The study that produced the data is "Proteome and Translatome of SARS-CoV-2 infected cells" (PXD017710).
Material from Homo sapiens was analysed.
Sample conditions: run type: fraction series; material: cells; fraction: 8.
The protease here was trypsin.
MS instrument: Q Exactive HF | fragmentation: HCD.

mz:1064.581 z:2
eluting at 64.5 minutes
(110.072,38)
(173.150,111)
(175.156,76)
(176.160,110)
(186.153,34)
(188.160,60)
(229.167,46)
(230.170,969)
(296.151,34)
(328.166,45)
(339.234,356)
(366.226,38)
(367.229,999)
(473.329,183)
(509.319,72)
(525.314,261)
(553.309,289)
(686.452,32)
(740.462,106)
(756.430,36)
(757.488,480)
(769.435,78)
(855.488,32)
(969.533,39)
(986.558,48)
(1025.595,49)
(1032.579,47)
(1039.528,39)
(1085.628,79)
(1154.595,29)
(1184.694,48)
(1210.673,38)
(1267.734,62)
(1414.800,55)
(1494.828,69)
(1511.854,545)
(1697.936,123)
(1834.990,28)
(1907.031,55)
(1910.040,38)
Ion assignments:
473.329 → y2 +PK[TMT6plex]
686.452 → y4 +GR
757.488 → y5 +A
986.558 → y7 +ND
1085.628 → y8 +V
1184.694 → y9 +V
367.229 → b1 +[TMT6plex]-H
553.309 → b2 +W
740.462 → y5-17
855.488 → y6-17
969.533 → y7-17
1267.734 → y10-64
1414.800 → y11-64
1511.854 → y12-64
1697.936 → y13-64
339.234 → a1
525.314 → a2
1032.579 → precursor-64^2
110.072 → imm(H)
230.170 → whole tag
Shortlist:
1. [TMT6plex]-HWPFM[Oxidation]VVNDAGRPK[TMT6plex] (99%)
Modified residues: a TMT 6/10/11-plex tag on the N-terminus, oxidation on M5 and a TMT 6/10/11-plex tag on K14 | Chemical formula: C92[13C]8H152N24[15N]2O23S | Calculated monoisotopic mass: 2127.1453 Da | Backbone bonds with an ion: 8 of 13 | Protein match: Heat shock cognate 71 kDa protein (HSPA8, P11142) | Organism: Homo sapiens | Order not fixed by the main ion series: P3-M5, N8-D9, G11-R12, P13-K14